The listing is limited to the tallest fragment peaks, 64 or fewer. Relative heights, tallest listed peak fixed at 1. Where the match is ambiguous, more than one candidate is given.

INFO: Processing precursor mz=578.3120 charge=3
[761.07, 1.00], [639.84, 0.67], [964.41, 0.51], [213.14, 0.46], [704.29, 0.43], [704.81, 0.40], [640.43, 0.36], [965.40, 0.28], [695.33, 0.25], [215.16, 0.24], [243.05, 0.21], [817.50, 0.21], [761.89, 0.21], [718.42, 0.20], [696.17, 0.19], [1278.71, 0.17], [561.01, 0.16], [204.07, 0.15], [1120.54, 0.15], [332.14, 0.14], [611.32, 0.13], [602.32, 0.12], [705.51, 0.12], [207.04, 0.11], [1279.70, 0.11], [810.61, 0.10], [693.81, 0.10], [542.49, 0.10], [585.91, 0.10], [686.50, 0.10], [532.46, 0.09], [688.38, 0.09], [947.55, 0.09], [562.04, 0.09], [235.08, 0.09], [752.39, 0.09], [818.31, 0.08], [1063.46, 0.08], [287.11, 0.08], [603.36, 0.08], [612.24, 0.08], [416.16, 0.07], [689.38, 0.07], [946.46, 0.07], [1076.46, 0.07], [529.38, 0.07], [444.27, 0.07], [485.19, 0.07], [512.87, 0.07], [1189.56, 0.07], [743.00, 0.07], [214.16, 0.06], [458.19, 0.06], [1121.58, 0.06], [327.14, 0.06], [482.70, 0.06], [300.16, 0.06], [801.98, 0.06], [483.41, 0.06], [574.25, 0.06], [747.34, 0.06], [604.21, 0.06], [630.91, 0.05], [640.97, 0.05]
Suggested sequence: LVIEGTGVFVDRDGAGK [confident, 99%]
Mods: none
Molecular formula: C76H125N21O25
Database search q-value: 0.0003
Stretches of unproven order: D11-D13, G14-A15, G16-K17
What each peak is: 204.07: y2; 213.14: b2; 332.14: y4; 482.70: y9²⁺; 532.46: y10²⁺; 561.01: y11²⁺; 602.32: y12-H2O²⁺; 611.32: y12²⁺; 630.91: y13-H2O²⁺; 639.84: y13²⁺; 695.33: y14-H2O²⁺; 704.29: y14²⁺; 718.42: y7; 761.07: y15²⁺; 810.61: y16²⁺; 817.50: y8; 818.31: y8 M+1; 946.46: y9-H2O; 964.41: y9; 965.40: y9 M+1; 1063.46: y10; 1120.54: y11; 1121.58: y11 M+1; 1278.71: y13; 1279.70: y13 M+1

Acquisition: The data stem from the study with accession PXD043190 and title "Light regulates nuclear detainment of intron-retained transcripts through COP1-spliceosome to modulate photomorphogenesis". The specimen is from Arabidopsis thaliana. Sample conditions: genotype: DCS5 overexpression (YFP tag); treatment: immunoprecipitation bait DCS5 (YFP tag). Proteins were proteolysed with trypsin. The instrument in this experiment was Orbitrap Fusion; ions were fragmented by HCD. Fragment m/z values are accurate only to about 0.5.